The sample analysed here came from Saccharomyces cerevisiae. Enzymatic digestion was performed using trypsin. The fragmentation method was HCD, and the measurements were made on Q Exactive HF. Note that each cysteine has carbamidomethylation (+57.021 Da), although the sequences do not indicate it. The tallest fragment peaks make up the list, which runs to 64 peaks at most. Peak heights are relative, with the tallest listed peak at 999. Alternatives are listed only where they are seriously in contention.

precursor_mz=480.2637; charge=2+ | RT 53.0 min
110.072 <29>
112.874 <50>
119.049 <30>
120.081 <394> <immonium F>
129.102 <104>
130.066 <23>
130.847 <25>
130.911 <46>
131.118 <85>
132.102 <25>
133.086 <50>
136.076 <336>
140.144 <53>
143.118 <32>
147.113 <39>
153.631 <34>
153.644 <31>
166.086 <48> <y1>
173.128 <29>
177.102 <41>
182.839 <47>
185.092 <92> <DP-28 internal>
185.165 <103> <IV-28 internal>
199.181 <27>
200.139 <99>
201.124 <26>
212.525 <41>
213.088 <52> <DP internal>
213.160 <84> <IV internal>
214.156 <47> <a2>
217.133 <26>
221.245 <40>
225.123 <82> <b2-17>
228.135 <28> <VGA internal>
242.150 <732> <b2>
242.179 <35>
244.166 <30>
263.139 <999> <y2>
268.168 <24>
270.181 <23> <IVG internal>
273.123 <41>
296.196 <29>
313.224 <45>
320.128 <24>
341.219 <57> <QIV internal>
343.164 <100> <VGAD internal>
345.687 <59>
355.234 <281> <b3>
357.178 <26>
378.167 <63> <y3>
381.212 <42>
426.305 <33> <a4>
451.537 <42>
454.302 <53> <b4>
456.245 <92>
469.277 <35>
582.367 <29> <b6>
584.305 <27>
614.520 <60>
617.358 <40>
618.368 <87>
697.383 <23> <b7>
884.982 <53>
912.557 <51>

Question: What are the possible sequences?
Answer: IQIVGADPF
ID confidence: 0.99

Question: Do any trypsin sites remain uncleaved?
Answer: Missed sites: 0.

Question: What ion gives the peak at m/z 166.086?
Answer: The signal at m/z 166.086 is annotated y1: the last residue (F), charge 1+.

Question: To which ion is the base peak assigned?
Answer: At m/z 263.139: y2, corresponding to the last 2 residues (PF), charge 1+.

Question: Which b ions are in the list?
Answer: b2, b3, b4, b6 and b7.